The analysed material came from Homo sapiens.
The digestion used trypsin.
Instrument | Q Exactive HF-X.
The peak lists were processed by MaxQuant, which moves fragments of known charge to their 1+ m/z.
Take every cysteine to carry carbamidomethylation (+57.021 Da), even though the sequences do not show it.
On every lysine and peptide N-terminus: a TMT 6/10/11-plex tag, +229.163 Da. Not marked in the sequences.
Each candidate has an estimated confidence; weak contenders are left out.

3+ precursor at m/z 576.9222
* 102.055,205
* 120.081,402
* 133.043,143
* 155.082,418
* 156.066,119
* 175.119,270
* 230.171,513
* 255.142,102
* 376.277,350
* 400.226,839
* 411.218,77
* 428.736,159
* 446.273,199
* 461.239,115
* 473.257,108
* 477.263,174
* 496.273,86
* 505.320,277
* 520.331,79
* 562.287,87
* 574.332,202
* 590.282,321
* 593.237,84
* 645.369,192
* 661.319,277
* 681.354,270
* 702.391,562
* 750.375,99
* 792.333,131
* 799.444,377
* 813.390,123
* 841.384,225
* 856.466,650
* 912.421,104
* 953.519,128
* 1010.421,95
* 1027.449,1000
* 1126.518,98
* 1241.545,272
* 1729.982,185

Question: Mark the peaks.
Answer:
ion	m/z
y1 +R	175.119
y4 +ECE	593.237
y6 +AQ	792.333
b2 +AC	461.239
b3 +E	590.282
b4 +A	661.319
a3	562.287
Imm-E	102.055
Imm-F	120.081
Imm-C(cam)	133.043
cleaved tag	230.171

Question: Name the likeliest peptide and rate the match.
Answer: ACEAFEAQECER
How sure: firm
Other candidates: none